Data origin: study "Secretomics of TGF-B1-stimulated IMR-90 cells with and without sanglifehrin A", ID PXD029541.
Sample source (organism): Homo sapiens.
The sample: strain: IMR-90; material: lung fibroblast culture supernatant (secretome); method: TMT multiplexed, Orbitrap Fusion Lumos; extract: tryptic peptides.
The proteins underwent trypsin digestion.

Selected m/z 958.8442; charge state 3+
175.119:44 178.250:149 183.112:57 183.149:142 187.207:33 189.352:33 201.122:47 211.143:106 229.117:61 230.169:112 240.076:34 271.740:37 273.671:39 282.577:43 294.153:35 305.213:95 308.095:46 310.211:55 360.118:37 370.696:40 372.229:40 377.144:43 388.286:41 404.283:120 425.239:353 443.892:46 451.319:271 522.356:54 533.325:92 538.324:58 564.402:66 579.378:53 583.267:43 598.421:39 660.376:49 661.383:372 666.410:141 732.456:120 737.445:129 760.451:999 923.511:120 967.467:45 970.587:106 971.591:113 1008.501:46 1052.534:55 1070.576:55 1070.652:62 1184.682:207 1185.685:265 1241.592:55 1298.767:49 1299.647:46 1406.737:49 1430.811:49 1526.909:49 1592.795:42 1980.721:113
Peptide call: [TMTpro]-VEQVPIVDIMFNDFGEASQK[TMTpro], 99%
Mods: a TMTpro tag on the N-terminus and a TMTpro tag on K20; Backbone bonds with an ion: 13 of 19; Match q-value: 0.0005; Source protein: Collagen alpha-1(V) chain (COL5A1, P20908); Residues: 1807-1826; Observed mass: 2873.511 Da; Residues the ladder does not order: P5-I6, V7-D8, I9-F11, N12-D13, G15-E16
Interpreted peaks: [(760.451, "b4+"), (661.383, "b3+"), (425.239, "y5-NH3++"), (451.319, "y1+"), (1185.685, "b8+ iso1"), (1184.682, "b8+"), (183.149, "PI-CO internal"), (666.410, "y3+"), (737.445, "y4+"), (404.283, "b1+"), (732.456, "a4+"), (923.511, "y6+"), (971.591, "b6+ iso1"), (211.143, "PI internal"), (970.587, "b6+"), (305.213, "intact tag"), (533.325, "b2+"), (229.117, "DI internal"), (538.324, "PIVDI internal"), (1070.576, "y7+"), (310.211, "VPI internal"), (579.378, "y2+"), (201.122, "DI-CO internal"), (1299.647, "y9+"), (377.144, "FND internal")]